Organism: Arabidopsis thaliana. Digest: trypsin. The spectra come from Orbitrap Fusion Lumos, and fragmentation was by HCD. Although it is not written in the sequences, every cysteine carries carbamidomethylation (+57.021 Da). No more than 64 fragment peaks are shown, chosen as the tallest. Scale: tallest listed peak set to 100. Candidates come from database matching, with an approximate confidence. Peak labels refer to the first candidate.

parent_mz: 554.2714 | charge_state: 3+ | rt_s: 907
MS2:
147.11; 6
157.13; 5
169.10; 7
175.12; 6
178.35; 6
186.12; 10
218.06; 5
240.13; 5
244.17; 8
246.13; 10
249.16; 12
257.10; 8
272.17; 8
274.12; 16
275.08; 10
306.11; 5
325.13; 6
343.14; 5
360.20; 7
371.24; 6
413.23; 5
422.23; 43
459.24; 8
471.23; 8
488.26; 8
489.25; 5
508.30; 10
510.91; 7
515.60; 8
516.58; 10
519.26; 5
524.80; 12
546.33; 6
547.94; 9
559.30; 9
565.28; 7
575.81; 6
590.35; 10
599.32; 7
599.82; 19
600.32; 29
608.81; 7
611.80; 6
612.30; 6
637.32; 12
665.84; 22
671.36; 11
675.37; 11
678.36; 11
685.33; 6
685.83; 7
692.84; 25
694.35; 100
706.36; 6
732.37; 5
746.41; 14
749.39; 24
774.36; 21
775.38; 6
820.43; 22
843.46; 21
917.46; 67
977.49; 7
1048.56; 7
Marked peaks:
mz,ion
175.12,y1
360.20,y4
488.26,y5
559.30,y6
706.36,y7
917.46,y9
459.24,y9(2+)
608.81,y13(2+)
637.32,y14(2+)
665.84,y15(2+)
694.35,y16(2+)
774.36,y17(2+)
516.58,y17(3+)
274.12,b2
471.23,y5-17
685.83,y16-17(2+)
246.13,a2
275.08,int. CGG
Peptide call: LCGGGGGGKPNFAQAGGR - high
Mods: only the fixed ones; Calculated monoisotopic mass: 1659.7900 Da; Bond coverage: 11 of 17; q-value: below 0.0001; Order taken from the database: G6-K9, P10-N11, A15-G17